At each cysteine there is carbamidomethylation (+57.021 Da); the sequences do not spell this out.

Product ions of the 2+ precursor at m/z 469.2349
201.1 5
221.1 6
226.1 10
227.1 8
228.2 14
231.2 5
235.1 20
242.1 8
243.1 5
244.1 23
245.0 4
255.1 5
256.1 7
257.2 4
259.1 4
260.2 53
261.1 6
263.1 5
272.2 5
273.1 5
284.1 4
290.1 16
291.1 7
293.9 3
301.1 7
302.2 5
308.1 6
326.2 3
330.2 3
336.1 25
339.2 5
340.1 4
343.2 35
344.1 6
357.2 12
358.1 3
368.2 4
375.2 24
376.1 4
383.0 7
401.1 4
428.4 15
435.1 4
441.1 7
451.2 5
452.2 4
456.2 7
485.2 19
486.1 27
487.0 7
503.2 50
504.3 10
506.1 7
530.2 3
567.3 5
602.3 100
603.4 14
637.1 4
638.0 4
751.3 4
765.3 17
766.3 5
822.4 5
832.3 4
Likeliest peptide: DGYVQDIK (confidence 99%)
Elemental formula: C41H64N10O15; Calculated monoisotopic mass: 936.4553 Da; Matched intensity: 54%; Bonds covered: 6 of 7; Protein match: Uncharacterized aminotransferase YcbU (ycbU, P42253); Location: 158-165; Precursor neutral mass: 936.455 Da
Peak assignments: y5 = 602.3; y2 = 260.2; y4 = 503.2; y4-NH3 = 486.1; b3 = 336.1; y3 = 375.2; y4-H2O = 485.2; y6 = 765.3; y5 13C = 603.4; y3-H2O = 357.2; y4 13C = 504.3; y2-H2O = 242.1; y4-NH3 13C = 487.0; a3 = 308.1; y7 = 822.4; y6 13C = 766.3; y3 13C = 376.1; b4 = 435.1

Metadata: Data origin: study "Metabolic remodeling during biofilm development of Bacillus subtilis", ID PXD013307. The sample was taken from Bacillus subtilis subsp. subtilis NCIB 3610 = ATCC 6051 = DSM 10. Experimental condition: strain: NCIB 3610; material: pellicle biofilm cells; time: 28 h. The sample was digested using trypsin. Fragmentation by HCD. Low-resolution MS/MS; allow 0.5 m/z on fragment masses.